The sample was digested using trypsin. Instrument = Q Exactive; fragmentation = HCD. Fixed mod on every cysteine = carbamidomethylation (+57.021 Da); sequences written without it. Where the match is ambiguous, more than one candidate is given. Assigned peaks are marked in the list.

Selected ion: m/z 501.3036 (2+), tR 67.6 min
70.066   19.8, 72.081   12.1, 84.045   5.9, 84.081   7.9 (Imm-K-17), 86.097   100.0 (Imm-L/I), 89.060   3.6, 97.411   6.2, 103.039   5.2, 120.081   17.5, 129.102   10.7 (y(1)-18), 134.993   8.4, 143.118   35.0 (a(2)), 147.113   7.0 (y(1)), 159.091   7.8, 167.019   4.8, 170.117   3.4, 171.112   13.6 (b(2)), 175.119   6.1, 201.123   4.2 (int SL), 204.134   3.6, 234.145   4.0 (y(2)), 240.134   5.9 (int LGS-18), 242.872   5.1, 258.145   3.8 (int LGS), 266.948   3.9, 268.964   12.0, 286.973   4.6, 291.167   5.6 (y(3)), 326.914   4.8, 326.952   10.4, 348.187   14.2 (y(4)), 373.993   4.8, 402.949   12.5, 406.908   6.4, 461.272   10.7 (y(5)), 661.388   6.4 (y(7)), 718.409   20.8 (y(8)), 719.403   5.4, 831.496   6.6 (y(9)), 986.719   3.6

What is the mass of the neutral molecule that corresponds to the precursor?
Subtract 1.00728 from the m/z and multiply the result by 2: 1000.593 Da.

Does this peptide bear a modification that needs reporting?
No reportable modification.

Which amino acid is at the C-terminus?
The residue is lysine (K).

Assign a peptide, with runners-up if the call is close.
GLLGSLLGGSK
Assignment confidence: almost certain

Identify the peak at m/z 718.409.
m/z 718.409 is y(8): the last 8 residues (GSLLGGSK), charge 1+.

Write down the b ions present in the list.
b2.

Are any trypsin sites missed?
It has none.

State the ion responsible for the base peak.
The m/z 86.097 peak is Imm-L/I, meaning the immonium ion of leucine or isoleucine.